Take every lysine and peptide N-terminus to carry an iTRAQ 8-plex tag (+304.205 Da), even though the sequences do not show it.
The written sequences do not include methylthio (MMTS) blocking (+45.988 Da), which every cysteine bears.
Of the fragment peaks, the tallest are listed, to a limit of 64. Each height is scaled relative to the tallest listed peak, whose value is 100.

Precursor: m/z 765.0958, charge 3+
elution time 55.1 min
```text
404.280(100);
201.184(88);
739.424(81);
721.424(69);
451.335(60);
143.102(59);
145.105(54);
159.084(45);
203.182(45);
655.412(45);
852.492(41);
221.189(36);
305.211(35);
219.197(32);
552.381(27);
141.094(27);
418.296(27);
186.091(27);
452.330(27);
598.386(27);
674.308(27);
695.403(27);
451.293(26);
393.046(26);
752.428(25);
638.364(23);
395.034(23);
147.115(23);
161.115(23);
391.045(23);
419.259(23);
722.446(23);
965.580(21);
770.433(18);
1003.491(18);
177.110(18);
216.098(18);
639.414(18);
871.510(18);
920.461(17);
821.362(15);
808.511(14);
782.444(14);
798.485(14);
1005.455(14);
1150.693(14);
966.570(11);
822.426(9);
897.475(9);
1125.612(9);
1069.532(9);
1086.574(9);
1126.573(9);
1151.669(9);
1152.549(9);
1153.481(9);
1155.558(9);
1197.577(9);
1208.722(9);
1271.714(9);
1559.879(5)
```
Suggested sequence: VYATILNAGTNTDGFK
Reliability: very high
Other contenders: nothing close
PTMs: only the fixed ones; Molecular formula: C89[13C]14H165N25[15N]2O31; Matched intensity: 29%; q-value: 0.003; Stretches of unproven order: Y2-T4, N7-A8, T10-T12, F15-K16
Assigned peaks: {"305.211": "whole tag", "404.280": "b1+", "598.386": "y2+", "655.412": "y3+", "721.424": "b4-H2O+", "739.424": "b4+", "752.428": "y4-H2O+", "770.433": "y4+", "965.580": "b6+", "1069.532": "y7-NH3+", "1086.574": "y7+", "1126.573": "y8-NH3+", "1150.693": "b8+"}

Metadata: Biological source: Homo sapiens. Sample details: strain: Calu-3; material: cells. The digest was prepared with trypsin. Run on TripleTOF 5600.